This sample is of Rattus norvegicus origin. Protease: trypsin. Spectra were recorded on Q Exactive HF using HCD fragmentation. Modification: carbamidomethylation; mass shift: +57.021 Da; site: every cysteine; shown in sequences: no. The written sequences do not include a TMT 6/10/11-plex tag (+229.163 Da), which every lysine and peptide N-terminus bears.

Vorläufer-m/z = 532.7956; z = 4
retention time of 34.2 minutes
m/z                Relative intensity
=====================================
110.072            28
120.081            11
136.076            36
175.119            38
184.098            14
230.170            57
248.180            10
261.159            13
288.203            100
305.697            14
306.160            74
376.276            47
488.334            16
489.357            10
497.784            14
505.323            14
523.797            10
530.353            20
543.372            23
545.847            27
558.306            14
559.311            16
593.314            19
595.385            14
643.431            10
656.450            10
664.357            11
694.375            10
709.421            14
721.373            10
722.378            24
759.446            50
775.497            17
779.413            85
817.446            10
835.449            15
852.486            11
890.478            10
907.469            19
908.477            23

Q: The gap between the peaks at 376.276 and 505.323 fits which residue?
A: The match is glutamate (E): gap 129.047, residue mass 129.043.

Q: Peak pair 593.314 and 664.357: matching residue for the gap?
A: The observed gap, 71.043, agrees with the residue mass of alanine (A), 71.037.

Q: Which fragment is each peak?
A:
- 376.276: y1 +K
- 505.323: y2 +E
- 488.334: y4++ +KL
- 545.847: y5++ +D
- 595.385: y6++ +V
- 593.314: b3 +AEY
- 664.357: b4 +A
- 136.076: Imm-Y
- 230.170: whole tag

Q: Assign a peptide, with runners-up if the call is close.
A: AEYADCVDKLEK (confidence 99%)